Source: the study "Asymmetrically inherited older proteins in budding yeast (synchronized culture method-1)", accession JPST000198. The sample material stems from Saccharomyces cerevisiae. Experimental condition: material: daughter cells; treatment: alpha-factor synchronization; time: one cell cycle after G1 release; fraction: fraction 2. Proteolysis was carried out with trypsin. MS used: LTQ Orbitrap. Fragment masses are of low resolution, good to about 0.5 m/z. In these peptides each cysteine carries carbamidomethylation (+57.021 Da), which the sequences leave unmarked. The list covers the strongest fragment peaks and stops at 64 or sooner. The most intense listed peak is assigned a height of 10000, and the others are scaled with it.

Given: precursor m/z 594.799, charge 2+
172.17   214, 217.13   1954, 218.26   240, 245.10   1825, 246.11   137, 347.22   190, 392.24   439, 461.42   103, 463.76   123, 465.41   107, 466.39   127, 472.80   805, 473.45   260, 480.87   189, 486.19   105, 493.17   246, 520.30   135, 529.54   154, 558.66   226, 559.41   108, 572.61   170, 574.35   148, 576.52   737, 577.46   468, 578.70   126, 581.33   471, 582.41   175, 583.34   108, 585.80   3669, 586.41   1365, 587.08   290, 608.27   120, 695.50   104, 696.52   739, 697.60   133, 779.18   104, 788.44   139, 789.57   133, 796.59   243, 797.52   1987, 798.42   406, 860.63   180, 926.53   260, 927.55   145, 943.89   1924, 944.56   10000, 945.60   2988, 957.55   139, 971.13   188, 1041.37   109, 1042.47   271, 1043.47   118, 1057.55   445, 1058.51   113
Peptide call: MIFTDDELAK[Label:13C(6)]
Reliability: very strong, 99%
Modifications: a heavy SILAC label on K10; Chemical formula: C46[13C]6H83N11O18S; Calculated monoisotopic mass: 1187.5840 Da; Explained intensity: 73%; Backbone bonds with an ion: 5 of 9; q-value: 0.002; Source protein: 27S pre-rRNA (guanosine(2922)-2'-O)-methyltransferase (SPB1, P25582); Protein positions: 429-438; Precursor neutral mass: 1187.583 Da; Residues the ladder does not order: D6-K10
Peak labels: 217.13 -> a2, 245.10 -> b2, 392.24 -> b3, 472.80 -> y8²⁺, 493.17 -> b4, 581.33 -> y5, 582.41 -> y5 13C, 585.80 -> parent-H2O²⁺, 696.52 -> y6, 697.60 -> y6 13C, 797.52 -> y7, 798.42 -> y7 13C, 926.53 -> y8-H2O, 944.56 -> y8, 945.60 -> y8 13C, 1057.55 -> y9, 1058.51 -> y9 13C